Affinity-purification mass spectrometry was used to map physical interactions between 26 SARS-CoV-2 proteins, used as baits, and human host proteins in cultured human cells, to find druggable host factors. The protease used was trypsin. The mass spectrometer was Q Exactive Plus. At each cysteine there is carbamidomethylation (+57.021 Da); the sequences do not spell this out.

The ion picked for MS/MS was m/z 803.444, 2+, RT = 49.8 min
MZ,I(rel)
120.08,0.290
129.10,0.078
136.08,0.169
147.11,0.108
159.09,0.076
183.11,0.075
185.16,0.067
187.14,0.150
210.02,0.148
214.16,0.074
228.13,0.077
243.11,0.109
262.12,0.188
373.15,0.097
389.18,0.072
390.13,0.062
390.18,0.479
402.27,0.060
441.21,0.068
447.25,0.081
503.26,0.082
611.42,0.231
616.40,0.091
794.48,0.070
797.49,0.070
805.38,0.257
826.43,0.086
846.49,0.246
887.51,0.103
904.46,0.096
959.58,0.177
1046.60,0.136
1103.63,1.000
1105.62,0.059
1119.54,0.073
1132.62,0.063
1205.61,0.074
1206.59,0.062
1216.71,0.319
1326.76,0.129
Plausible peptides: {"FNQIGSLTETLAAIK": "99%"}
Calculated mass: 1604.8774 Da | Explained intensity: 60% | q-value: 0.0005
Labelled peaks:
y11 1103.63
b3 390.18
y12 1216.71
F immonium 120.08
y8 846.49
b2 262.12
y9 959.58
y10 1046.60
y13-H2O 1326.76
internal NQ 243.11
y1 147.11
b3-NH3 373.15
y6 616.40
b4 503.26
y1-H2O 129.10
y4 402.27